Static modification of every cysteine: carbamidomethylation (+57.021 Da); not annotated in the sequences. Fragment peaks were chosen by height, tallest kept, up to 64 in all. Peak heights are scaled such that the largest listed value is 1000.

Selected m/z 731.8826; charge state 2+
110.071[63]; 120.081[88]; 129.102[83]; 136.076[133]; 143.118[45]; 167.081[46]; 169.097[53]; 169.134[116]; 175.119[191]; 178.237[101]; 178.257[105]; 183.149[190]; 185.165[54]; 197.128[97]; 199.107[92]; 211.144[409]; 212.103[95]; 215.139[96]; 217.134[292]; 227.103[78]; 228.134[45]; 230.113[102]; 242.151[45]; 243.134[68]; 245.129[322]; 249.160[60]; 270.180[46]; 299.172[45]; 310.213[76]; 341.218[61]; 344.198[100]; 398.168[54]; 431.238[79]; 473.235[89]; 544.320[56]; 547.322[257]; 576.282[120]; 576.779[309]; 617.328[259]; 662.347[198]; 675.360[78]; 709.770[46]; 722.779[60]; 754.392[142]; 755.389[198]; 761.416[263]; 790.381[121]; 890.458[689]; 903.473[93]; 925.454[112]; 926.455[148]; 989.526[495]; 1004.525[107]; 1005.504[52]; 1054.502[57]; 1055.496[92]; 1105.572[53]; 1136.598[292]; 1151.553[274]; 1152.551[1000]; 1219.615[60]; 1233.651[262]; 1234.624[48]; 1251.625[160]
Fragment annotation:
175.119  y1 +R
547.322  y5
662.347  y6 +D
761.416  y7 +V
890.458  y8 +E
989.526  y9 +V
1136.598  y10 +F
1233.651  y11 +P
617.328  y11^2
230.113  b3 +ASA
212.103  b3-18
344.198  internal-PFV
120.081  immonium F
Suggested sequence: ASAPFVEVDGTTLR
Confidence: very high, 99%
Modifications: none; Elemental formula: C64H103N17O22; Calculated mass: 1461.7464 Da; Error: +2.9 ppm; Matched intensity: 34%; Backbone bonds with an ion: 8 of 13; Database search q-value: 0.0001; Observed mass: 1461.751 Da; Order taken from the database: A1-A3, G10-L13
Likely interfering peptide: LENTTLDMLGQAR, charge 2, m/z 731.37; its peaks: b2 243.134, y4 431.238, y5 544.320, y6 675.360, y8 903.473, y9 1004.525, y10 1105.572, y11 1219.615

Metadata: This sample is of Moorella thermoacetica ATCC 39073 origin. enzyme=trypsin. The peptide ions were fragmented by HCD; the mass spectrometer was Orbitrap Fusion Lumos.